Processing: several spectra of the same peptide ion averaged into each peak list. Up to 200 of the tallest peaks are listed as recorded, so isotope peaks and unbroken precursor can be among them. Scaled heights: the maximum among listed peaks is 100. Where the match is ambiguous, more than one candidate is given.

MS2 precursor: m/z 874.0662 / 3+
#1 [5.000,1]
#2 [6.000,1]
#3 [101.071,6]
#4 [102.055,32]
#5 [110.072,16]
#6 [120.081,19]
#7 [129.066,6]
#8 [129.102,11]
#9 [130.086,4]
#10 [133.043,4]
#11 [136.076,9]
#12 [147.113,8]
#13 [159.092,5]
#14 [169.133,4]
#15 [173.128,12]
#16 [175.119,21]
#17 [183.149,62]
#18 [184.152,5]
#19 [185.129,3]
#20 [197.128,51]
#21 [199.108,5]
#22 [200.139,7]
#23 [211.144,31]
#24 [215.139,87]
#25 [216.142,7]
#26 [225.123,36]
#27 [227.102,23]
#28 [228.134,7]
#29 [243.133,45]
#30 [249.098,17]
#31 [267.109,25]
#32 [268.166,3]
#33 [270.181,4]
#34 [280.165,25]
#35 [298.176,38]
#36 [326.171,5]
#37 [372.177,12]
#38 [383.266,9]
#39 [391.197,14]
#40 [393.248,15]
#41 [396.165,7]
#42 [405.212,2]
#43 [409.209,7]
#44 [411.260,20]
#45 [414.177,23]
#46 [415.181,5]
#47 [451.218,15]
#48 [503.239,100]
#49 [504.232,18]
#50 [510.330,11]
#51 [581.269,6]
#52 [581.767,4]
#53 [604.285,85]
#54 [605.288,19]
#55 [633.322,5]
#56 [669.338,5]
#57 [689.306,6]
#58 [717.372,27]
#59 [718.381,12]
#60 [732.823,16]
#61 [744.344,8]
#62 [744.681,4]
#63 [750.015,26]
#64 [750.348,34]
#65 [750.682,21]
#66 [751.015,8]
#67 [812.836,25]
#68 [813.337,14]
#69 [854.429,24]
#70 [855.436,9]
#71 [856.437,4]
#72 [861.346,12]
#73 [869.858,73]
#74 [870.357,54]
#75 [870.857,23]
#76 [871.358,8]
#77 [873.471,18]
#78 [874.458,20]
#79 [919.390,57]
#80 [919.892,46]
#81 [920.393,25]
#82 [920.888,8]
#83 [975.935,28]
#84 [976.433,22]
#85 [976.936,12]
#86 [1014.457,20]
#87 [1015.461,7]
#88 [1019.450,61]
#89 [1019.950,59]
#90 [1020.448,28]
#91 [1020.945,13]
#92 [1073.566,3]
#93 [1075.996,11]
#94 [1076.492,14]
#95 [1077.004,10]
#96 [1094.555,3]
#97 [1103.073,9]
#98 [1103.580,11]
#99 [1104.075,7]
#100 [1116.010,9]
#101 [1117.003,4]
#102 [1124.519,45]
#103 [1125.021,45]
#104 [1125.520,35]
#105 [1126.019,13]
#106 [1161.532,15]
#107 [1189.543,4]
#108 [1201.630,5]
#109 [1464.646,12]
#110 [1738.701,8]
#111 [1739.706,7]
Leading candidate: ELEPLSLVN[+0.9840]C[+57.0215]SSEFC[+57.0215]HITPAC[+57.0215]R
Posterior probability: 0.99
PTMs: deamidation on N9, carbamidomethylation on C10, carbamidomethylation on C15 and carbamidomethylation on C21 | Chemical formula: C110H174N30O38S3 | Explained intensity: 48% | Bonds covered: 13 of 21
Explained peaks: 102.055 a1 | 110.072 immonium H | 120.081 immonium F | 133.043 immonium C(cam) | 175.119 y1 | 183.149 int. PL-CO | 184.152 int. PL-CO+i | 199.108 int. TP | 211.144 int. PL | 215.139 a2 | 216.142 a2+i | 225.123 b2-H2O | 227.102 int. EP | 243.133 b2 | 280.165 int. PLS-H2O | 298.176 int. PLS | 372.177 b3 | 411.260 int. PLSL | 451.218 b4-H2O | 503.239 y4 | 510.330 int. PLSLV | 581.269 y9(2+) | 581.767 y9(2+)+i | 604.285 y5 | 605.288 y5+i | 669.338 b6 | 689.306 y11(2+) | 717.372 y6 | 718.381 y6+i | 732.823 y12(2+) | 750.348 y19(3+) | 750.682 y19(3+)+i | 751.015 y19(3+)+2i | 812.836 y13(2+) | 813.337 y13(2+)+i | 854.429 y7 | 855.436 y7+i | 856.437 y7+2i | 861.346 y14-H2O(2+) | 1014.457 y8 | 1015.461 y8+i | 1116.010 y19-H2O(2+) | 1161.532 y9 | 1189.543 y20(2+) | 1464.646 y12

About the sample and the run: Organism of origin: Escherichia coli. Fragmentation used: HCD.